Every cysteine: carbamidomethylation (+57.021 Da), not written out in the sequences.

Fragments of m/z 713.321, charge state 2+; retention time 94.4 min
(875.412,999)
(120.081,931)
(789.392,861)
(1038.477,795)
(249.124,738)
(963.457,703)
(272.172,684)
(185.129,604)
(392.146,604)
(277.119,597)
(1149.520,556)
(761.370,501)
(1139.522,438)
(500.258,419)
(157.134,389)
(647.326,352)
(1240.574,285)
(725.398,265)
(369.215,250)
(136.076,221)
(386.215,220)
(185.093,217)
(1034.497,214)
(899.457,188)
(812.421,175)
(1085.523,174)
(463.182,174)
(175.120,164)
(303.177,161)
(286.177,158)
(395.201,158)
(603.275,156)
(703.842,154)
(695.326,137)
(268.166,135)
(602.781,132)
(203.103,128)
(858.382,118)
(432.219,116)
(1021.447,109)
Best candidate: FEDASSPLM(ox)EQR - 0.99
Molecular formula: C59H92N16O23S
Monoisotopic mass: 1424.6242 Da
Share of listed intensity explained: 49%
Cleavages seen: 7 of 11
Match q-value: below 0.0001
Order not fixed by the main ion series: F1-E2, P7-M9
Assignments: y1 +R 175.120; y2 +Q 303.177; y3 +E 432.219; y6 +PLM(ox) 789.392; y6^2 395.201; y8 +SS 963.457; y9 +A 1034.497; y10 +D 1149.520; b2 +FE 277.119; b3 +D 392.146; b4 +A 463.182; y6-64 725.398; y7-64 812.421; y8-64 899.457; y10-64 1085.523; a2 249.124; SP internal 185.093; Imm-F 120.081
Likely co-fragmented peptide: LATTYNNFNNPR (2+, m/z 712.85): b2 185.129; y2 272.172; b3 286.177; y3 386.215; y4 500.258; y5 647.326; y6 761.370; y7 875.412; y8 1038.477; y9 1139.522; y10 1240.574

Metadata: Sample details: organism: Synechococcus; treatment: cyanophage infection. Digestion was done with trypsin. The fragmentation method was HCD, and the measurements were made on Q Exactive.